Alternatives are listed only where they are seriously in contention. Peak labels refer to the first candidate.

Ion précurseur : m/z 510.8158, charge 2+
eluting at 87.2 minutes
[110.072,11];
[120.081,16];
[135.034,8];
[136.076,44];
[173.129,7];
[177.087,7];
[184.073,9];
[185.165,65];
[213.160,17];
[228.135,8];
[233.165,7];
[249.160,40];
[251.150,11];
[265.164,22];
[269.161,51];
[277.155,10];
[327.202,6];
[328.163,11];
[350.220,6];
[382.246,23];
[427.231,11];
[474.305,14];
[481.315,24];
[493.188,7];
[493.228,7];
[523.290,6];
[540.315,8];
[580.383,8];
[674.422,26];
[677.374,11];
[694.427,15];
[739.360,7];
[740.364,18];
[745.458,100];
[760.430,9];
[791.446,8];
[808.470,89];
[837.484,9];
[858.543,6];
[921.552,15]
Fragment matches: 808.470 y7, 185.165 a2, 269.161 y2, 481.315 y4, 382.246 y3, 213.160 b2, 921.552 y8, 694.427 y6, 251.150 y2-H2O, 427.231 internal-NNVV, 110.072 Imm-H, 328.163 internal-NNV, 791.446 y7-NH3, 228.135 internal-LN, 540.315 b5, 580.383 y5, 327.202 b3, 523.290 b5-NH3, 350.220 internal-VIH
Leading candidate: VLNNVVIHL
Conf.: 99%
Formula: C47H81N13O12 | Calculated mass: 1019.6128 Da | Error: +4.2 ppm | Explained intensity: 51% | Bond coverage: 7 of 8 | Measured neutral mass: 1019.617 Da | Order not fixed by the main ion series: H8-L9

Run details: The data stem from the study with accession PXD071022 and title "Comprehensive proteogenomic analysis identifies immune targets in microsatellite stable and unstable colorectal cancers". organism=Homo sapiens. Recorded for this sample: material: primary tumor tissue (large intestine); clinical group: mucinous adenocarcinoma; extract: HLA class I peptides (W6/32 immunoprecipitation). Sample preparation did not include digestion with a protease. The peptides were measured on Orbitrap Ascend.